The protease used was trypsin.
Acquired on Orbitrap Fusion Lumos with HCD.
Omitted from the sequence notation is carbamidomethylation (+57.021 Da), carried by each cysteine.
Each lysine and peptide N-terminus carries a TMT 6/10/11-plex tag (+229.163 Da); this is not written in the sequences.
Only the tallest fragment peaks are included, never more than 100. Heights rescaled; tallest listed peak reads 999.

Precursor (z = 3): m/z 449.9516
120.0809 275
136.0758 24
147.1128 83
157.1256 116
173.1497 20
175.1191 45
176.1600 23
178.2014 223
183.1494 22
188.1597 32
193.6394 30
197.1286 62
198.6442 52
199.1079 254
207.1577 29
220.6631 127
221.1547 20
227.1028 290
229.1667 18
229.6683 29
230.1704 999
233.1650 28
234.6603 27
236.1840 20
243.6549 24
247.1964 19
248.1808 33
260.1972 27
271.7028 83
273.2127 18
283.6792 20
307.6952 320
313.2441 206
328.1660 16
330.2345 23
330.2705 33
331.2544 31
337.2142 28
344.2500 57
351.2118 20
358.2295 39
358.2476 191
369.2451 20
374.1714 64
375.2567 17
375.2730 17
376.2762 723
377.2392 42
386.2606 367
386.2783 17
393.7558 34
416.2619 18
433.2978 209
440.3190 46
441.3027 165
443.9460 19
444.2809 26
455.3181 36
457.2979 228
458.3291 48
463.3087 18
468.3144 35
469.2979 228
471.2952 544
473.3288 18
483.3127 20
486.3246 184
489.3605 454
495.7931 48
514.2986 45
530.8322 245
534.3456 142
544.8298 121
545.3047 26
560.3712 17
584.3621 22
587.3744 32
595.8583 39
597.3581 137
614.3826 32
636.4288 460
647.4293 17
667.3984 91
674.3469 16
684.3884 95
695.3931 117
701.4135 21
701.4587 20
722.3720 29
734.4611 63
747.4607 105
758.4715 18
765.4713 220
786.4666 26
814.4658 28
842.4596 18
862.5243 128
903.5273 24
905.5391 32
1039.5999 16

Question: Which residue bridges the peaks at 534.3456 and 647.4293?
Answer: The residue mass of leucine or isoleucine (L/I) is 113.0841, which matches the gap of 113.0837.

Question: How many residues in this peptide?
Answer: The peptide is 8 residues long.

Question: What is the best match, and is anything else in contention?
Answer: {"RLDSLTGK": 0.99}

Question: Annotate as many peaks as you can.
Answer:
* 376.2762 = y1
* 433.2978 = y2
* 534.3456 = y3
* 647.4293 = y4
* 734.4611 = y5
* 193.6394 = b1^2
* 614.3826 = b3
* 307.6952 = b3^2
* 701.4135 = b4
* 351.2118 = b4^2
* 597.3581 = b3-NH3
* 684.3884 = b4-NH3
* 443.9460 = prec-H2O^3
* 230.1704 = intact tag
* 444.2809 = prec-H2O^3 isotope

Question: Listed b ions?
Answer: b1, b3 and b4.